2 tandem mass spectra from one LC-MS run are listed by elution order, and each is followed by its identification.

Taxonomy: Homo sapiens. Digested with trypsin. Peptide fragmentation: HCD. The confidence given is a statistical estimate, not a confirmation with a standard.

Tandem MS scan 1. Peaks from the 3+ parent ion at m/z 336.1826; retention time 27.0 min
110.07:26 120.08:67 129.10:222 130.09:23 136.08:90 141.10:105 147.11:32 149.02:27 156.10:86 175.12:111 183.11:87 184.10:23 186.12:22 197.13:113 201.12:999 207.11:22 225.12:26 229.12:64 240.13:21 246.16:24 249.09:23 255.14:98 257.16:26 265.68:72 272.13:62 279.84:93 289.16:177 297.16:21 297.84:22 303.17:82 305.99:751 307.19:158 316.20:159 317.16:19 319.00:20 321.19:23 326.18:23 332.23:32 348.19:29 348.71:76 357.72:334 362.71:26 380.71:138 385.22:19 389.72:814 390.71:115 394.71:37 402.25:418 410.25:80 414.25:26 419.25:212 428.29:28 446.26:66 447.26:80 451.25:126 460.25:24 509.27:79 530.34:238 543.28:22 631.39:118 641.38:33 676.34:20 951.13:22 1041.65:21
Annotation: 175.12 = y1; 289.16 = y2; 402.25 = y3; 530.34 = y4; 265.68 = y4²⁺; 631.39 = y5; 316.20 = y5²⁺; 389.72 = y6²⁺; 446.26 = y7²⁺; 297.84 = y7³⁺; 229.12 = b2; 272.13 = y2-NH3; 385.22 = y3-NH3; 257.16 = y4-NH3²⁺; 307.19 = y5-H2O²⁺; 357.72 = y6-CH4SO²⁺; 380.71 = y6-H2O²⁺; 201.12 = a2
Best candidate: DIM[+15.9949]TKLNR
Est. probability: 0.99
Runners-up: none close
Monoisotopic mass: 1005.5277 Da
Precursor error: -1.7 ppm
Share of listed intensity explained: 55%
Bonds covered: 7 of 7

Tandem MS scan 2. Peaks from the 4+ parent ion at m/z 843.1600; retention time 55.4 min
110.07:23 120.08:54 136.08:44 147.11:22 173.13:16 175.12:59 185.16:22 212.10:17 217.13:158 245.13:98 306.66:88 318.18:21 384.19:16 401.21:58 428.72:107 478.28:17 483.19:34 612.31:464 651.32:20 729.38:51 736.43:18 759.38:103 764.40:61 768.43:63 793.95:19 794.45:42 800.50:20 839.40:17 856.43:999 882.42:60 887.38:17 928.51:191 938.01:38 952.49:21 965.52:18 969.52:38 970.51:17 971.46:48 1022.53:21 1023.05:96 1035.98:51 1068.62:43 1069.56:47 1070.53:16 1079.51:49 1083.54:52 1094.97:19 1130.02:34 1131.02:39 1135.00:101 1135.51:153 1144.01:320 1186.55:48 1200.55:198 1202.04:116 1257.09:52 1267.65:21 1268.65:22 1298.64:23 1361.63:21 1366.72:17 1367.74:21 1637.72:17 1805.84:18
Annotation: 175.12 = y1; 401.21 = y3; 612.31 = y5; 306.66 = y5²⁺; 759.38 = y6; 856.43 = y7; 428.72 = y7²⁺; 969.52 = y8; 651.32 = b5; 764.40 = b6; 952.49 = b8; 1083.54 = b9; 1361.63 = b11; 971.46 = b16²⁺; 1035.98 = b17²⁺; 1079.51 = b18²⁺; 1144.01 = b19²⁺; 1200.55 = b20²⁺; 1257.09 = b21²⁺; 384.19 = y3-NH3; 839.40 = y7-NH3; 1135.00 = b19-H2O²⁺; 1135.51 = b19-NH3²⁺; 185.16 = a2; 212.10 = int(PN); 217.13 = int(PF-CO); 245.13 = int(PF); 483.19 = int(HESE); 110.07 = imm(H); 120.08 = imm(F); 136.08 = imm(Y)
Best candidate: VIWDHLSTMYDMQALHESEILPFPNPER at M+1
Est. probability: 0.90
Runners-up: none close
Monoisotopic mass: 3367.6006 Da
Share of listed intensity explained: 74%
Bonds covered: 15 of 27